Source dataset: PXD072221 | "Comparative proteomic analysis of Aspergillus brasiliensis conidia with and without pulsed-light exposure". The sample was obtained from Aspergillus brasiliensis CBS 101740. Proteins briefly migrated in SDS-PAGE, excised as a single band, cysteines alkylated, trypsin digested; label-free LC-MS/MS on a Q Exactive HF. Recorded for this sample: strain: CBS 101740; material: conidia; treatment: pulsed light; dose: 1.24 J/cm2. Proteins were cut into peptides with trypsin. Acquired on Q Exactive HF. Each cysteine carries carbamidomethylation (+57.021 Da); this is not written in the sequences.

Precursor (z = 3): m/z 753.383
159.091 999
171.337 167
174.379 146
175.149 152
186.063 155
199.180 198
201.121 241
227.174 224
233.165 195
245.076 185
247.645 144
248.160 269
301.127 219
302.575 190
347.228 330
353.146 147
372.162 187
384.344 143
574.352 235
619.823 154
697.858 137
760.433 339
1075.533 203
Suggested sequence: ILIDNEGLEWDEAWNIVTK
Reliability: 90%
Calculated monoisotopic mass: 2257.1267 Da; Bond coverage: 6 of 18; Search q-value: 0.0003; Protein: Alpha-1,4 glucan phosphorylase (ASPBRDRAFT_671154, A0A1L9UPZ3); Location: 397-415; Species: Aspergillus brasiliensis; Neutral mass: 2257.127 Da; Order not fixed by the main ion series: I3-W10, D11-A13, N15-I16, T18-K19
Assigned peaks:
- 248.160: y2
- 347.228: y3
- 574.352: y5
- 760.433: y6
- 1075.533: y9
- 227.174: b2
- 199.180: a2
- 201.121: int. VT
- 245.076: int. DE
- 301.127: int. WN
- 372.162: int. AWN
- 159.091: imm(W)